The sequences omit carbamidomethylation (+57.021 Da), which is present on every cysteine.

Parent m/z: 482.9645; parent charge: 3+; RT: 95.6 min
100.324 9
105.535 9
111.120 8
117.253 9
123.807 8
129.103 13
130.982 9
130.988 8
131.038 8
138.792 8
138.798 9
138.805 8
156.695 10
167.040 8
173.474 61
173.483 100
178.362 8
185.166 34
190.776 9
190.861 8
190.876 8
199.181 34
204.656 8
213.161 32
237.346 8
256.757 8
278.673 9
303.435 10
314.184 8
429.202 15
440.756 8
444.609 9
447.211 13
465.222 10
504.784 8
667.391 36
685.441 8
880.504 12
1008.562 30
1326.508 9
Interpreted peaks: 667.391 -> y7, 880.504 -> y10 +GGV, 440.756 -> y10++, 1008.562 -> y12 +GA, 504.784 -> y12++, 213.161 -> b2 +VL, 129.103 -> y1-H2O, 185.166 -> a2
Assignment: VLIIGAGGVGGVVAHK (0.90)
PTMs: none
Calculated mass: 1445.8718 Da
Error: -0.1 ppm
Backbone bonds with an ion: 4 of 15
Protein match: Saccharopine dehydrogenase (lys1, Q72F00)
Residues: 4-19
Protein's organism: Nitratidesulfovibrio vulgaris
Measured neutral mass: 1445.872 Da

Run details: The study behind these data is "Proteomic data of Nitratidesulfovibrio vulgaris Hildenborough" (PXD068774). Biological source: Nitratidesulfovibrio vulgaris str. Hildenborough. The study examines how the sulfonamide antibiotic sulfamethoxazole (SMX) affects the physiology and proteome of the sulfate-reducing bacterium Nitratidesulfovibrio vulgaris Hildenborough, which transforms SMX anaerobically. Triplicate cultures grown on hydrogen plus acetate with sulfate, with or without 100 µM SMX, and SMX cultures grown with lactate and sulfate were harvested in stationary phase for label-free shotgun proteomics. The proteins were cleaved with trypsin. Instrument = Orbitrap Fusion; fragmentation = HCD.